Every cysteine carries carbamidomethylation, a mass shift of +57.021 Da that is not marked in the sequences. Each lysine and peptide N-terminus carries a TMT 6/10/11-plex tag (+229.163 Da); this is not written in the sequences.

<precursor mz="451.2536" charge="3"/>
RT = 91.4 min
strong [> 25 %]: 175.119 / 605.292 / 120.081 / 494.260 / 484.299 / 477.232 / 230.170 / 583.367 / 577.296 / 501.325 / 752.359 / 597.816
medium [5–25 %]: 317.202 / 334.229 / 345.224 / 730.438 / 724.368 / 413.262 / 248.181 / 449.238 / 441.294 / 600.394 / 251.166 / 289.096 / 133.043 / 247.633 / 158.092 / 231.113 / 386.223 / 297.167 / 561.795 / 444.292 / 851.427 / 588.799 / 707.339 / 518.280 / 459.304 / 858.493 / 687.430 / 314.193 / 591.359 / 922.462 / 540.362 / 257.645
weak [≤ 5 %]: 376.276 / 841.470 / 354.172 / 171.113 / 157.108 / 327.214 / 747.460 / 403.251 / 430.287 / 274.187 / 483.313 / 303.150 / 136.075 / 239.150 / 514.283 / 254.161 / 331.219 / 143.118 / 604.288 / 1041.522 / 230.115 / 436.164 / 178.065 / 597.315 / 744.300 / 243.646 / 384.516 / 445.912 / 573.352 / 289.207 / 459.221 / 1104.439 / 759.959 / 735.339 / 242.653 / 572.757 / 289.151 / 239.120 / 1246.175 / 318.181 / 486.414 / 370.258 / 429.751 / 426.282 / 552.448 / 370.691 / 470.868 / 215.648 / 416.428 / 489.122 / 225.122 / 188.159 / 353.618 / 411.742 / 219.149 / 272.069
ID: SCQFVAVRR (0.99)
Modified residues: only the fixed ones
Chemical formula: C55[13C]4H99N18[15N]O15S
Mass error: -0.3 ppm
Explained intensity: 67%
Cleavages seen: 8 of 8
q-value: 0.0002
Protein match: Bifunctional glutamate/proline--tRNA ligase (EPRS1, P07814)
Peak annotations:
120.081 → imm. F
133.043 → imm. C(cam)
143.118 → internal VA-CO
157.108 → y1-H2O
158.092 → y1-NH3
171.113 → internal VA
175.119 → y1
215.648 → y3++
230.170 → cleaved tag
242.653 → y4-NH3++
251.166 → y4++
289.096 → internal CQ
289.207 → a1
314.193 → y2-NH3
317.202 → b1
318.181 → internal FVA
327.214 → internal AVR
331.219 → y2
413.262 → y3-NH3
426.282 → internal VAVR
429.751 → y7-NH3++
430.287 → y3
436.164 → internal CQF
449.238 → a2
459.221 → b2-H2O
477.232 → b2
483.313 → y4-H2O
484.299 → y4-NH3
501.325 → y4
518.280 → y8++
577.296 → a3
583.367 → y5-NH3
600.394 → y5
605.292 → b3
724.368 → a4
730.438 → y6-NH3
735.339 → b4-NH3
747.460 → y6
752.359 → b4
851.427 → b5
858.493 → y7-NH3
922.462 → b6

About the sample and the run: organism=Homo sapiens. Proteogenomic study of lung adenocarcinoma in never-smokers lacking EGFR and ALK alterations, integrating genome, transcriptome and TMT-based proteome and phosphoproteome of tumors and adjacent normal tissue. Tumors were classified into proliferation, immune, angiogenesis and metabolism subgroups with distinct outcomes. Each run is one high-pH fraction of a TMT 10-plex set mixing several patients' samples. Sample conditions: material: lung tissue; clinical group: never-smoker lung adenocarcinoma without EGFR or ALK alteration; extract: tryptic peptides, high-pH reversed-phase fraction, global proteome; fraction: 24. Proteolysis was carried out with trypsin. Instrument: Q Exactive, HCD.